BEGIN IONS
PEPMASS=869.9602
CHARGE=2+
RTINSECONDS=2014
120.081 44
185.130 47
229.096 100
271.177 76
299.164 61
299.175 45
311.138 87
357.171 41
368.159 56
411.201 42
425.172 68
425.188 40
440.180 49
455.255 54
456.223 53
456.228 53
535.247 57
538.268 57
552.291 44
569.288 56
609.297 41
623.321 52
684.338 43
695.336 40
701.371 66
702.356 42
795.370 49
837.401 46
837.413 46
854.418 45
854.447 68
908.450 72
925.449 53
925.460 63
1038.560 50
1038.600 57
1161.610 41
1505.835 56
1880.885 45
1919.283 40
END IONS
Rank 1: EAQGGLANIAILNNNLN
Confidence: 0.60
Explained peaks: b3-H2O = 311.138, b4-H2O = 368.159, b5-H2O = 425.172, y4-H2O = 456.223, b6-H2O = 538.268, b7-H2O = 609.297, y6-NH3 = 684.338, y6 = 701.371, b9-NH3 = 837.413, b9 = 854.447, b10-NH3 = 908.450, b10 = 925.460, b11 = 1038.560

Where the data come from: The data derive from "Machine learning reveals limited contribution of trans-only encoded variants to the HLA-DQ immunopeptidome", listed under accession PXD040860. The sample was sourced from Homo sapiens. Sample conditions: run type: fraction series; strain: IHW09090; material: HLA-homozygous B lymphoblastoid cells; medium: RPMI with 15% fetal bovine serum and sodium pyruvate; extract: HLA-DQ-bound peptides (SPVL3 antibody affinity eluate); fraction: RP-HPLC fraction 23. Digestion enzyme: none used. Acquired on TripleTOF 5600.